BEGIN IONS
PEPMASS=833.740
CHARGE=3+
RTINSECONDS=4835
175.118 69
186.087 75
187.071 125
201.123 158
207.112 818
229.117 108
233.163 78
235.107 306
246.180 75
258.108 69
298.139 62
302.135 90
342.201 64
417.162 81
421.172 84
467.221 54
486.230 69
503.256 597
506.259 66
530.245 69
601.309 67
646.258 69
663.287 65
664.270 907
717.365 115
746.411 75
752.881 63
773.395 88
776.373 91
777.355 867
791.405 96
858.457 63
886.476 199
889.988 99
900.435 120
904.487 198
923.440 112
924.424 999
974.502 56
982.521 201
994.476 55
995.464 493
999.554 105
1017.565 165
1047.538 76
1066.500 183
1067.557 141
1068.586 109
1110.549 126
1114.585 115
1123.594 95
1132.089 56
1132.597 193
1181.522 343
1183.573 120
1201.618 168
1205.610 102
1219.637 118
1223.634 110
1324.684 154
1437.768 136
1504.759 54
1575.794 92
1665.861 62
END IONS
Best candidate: not identified
Observed mass: 2498.198 Da

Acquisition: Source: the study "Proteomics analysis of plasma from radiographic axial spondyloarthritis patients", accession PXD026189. In terms of species, the sample is from Homo sapiens. Proteins were digested with trypsin. Source instrument: Q Exactive HF.